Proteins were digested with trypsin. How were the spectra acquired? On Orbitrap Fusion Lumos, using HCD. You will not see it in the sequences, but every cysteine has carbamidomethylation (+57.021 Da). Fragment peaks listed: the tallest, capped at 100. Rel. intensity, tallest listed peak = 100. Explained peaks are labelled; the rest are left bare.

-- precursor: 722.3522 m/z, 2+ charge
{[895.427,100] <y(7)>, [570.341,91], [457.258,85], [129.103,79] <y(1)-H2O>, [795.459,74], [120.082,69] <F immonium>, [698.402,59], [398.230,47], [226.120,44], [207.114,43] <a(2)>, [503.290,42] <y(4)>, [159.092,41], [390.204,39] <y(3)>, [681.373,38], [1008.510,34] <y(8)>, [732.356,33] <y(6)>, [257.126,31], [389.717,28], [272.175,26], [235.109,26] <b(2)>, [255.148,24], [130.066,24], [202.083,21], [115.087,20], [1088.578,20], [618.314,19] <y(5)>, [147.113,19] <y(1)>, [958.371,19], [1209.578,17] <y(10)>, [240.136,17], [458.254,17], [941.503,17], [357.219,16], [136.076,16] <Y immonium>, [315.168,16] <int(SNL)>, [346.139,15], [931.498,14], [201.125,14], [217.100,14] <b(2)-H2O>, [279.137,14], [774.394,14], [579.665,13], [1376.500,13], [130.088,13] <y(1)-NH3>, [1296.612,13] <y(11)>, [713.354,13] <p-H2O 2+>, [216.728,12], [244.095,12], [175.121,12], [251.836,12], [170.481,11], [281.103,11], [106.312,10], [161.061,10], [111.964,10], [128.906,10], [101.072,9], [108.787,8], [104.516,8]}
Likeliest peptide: FSSNLYNDINEK
ID confidence: 90%
Alternatives: none found
Modified residues: none; Formula: C63H94N16O23; Monoisotopic mass: 1442.6678 Da; Precursor error: +15.3 ppm; Bond coverage: 9 of 11; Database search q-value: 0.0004; Residues the ladder does not order: S3-N4, N10-E11